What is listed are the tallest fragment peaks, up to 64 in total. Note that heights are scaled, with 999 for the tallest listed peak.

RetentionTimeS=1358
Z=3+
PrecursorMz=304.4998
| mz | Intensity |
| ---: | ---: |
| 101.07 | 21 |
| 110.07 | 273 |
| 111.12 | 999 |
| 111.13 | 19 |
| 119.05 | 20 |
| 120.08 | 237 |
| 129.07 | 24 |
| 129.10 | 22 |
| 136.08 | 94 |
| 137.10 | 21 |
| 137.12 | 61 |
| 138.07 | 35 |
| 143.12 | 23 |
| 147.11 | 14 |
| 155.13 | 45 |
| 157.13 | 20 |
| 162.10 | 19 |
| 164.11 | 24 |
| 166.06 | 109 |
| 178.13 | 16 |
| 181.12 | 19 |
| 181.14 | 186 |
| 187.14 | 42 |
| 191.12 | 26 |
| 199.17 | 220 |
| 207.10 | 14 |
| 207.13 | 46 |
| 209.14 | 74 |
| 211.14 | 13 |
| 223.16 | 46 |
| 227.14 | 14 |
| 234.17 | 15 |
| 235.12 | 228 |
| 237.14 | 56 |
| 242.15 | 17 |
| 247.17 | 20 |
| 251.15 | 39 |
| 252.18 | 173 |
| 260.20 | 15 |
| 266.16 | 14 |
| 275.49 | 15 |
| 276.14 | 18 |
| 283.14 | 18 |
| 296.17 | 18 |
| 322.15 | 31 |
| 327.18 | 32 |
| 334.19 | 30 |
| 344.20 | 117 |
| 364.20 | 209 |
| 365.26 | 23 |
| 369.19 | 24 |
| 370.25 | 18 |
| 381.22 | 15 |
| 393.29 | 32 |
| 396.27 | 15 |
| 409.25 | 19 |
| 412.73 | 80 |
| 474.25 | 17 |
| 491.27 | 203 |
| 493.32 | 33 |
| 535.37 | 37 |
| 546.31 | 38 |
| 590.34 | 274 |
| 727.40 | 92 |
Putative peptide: SPHVFYR[+6.0201] (confident, 99%)
Theoretical neutral mass: 910.4757 Da
Explained intensity: 40%
Protein: Ubiquitin carboxyl-terminal hydrolase 9X (USP9X, Q93008)
Residues whose order the peaks leave open: none
Fragment ions: imm. H = 110.07, imm. F = 120.08, imm. Y = 136.08, y1-NH3 = 164.11, y1 = 181.14, y6+++ = 275.49, b3 = 322.15, y2-NH3 = 327.18, int. PHV = 334.19, y2 = 344.20, y5++ = 364.20, y6++ = 412.73, y3-NH3 = 474.25, y3 = 491.27, y4 = 590.34, y5 = 727.40

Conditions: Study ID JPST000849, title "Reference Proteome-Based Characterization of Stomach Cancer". The sample was taken from Homo sapiens. Conditions of this sample: strain: SNU-16; material: cells; health: stomach cancer; fraction: fraction 6. The protease used was trypsin. Fragment spectra were generated by HCD and measured on Q Exactive.